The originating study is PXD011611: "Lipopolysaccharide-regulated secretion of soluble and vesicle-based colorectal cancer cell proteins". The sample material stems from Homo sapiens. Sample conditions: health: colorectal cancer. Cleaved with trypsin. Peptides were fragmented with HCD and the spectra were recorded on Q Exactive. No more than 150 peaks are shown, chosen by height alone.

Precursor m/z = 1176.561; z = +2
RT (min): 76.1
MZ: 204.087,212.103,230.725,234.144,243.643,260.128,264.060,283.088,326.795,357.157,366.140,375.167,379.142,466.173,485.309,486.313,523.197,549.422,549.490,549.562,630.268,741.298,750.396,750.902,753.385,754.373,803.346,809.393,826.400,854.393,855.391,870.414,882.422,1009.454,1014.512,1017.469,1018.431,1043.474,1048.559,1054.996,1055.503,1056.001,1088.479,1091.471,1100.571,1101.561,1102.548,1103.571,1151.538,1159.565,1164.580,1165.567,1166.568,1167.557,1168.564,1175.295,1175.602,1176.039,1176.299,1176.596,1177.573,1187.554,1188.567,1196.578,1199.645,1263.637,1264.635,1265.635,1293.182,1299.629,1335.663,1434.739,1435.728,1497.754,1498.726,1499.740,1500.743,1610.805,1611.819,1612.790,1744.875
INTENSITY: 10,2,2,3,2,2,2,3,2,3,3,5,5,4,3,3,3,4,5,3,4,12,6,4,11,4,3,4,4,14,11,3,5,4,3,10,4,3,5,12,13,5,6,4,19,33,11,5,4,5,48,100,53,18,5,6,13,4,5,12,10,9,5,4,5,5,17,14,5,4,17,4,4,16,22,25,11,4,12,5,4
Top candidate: AFC[Carbamidomethyl]SFQIYAVPWQ[Deamidated]GTM[Oxidation]TLSK (0.98)
Modified residues: carbamidomethylation on C3, deamidation on Q13 and oxidation on M16
Elemental formula: C108H158N24O31S2
Share of listed intensity explained: 53%
Backbone bonds with an ion: 10 of 19
Protein match: Cystatin-C (CST3, P01034)
Protein positions: 121-140
Taxon: Homo sapiens
Stretches of unproven order: A1-C3, F5-Q6, P11-W12, G14-L18, S19-K20
Assignments: 1165.57 [y10] | 1166.57 [y10+i] | 1101.56 [y10-CH4SO] | 1499.74 [y13+i] | 1498.73 [y13] | 1264.64 [y11] | 1335.66 [y12] | 1265.64 [y11+i] | 854.39 [b7] | 741.30 [b6] | 1611.82 [y14] | 855.39 [b7+i] | 1500.74 [y13+2i] | 753.39 [y7] | 1017.47 [b8] | 1187.55 [b10] | 1088.48 [b9] | 1188.57 [b10+i] | 882.42 [y8] | 379.14 [b3] | 1159.57 [a10] | 466.17 [b4] | 234.14 [y2] | 523.20 [internal C[Carbamidomethyl]SFQ]